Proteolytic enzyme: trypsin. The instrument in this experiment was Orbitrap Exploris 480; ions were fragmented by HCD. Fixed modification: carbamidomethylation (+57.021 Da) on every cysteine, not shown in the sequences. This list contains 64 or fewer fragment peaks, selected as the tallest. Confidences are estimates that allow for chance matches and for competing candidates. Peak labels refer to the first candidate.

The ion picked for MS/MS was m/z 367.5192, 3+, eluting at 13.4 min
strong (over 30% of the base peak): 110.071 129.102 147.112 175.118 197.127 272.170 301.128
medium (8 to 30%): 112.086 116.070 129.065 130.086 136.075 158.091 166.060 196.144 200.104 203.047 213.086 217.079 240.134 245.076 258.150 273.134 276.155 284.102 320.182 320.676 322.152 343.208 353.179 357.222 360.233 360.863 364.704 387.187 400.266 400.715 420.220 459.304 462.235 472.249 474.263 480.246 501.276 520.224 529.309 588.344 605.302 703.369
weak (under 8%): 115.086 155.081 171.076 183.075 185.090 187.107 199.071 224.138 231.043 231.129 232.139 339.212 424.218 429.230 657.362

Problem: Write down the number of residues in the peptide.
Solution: It contains 9 residues.

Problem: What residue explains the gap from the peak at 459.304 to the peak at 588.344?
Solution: Spacing 129.040 -> glutamate (E), residue mass 129.043.

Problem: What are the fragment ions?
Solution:
* 110.071 = immonium H
* 112.086 = immonium R-NH3
* 136.075 = immonium Y
* 158.091 = y1-NH3
* 175.118 = y1
* 273.134 = a2
* 301.128 = b2
* 343.208 = y3-NH3
* 360.233 = y3
* 400.715 = y7 2+
* 459.304 = y4
* 588.344 = y5
* 703.369 = y6

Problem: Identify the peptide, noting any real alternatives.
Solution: YHPDEVGKR (confident)

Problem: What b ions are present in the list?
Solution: b2.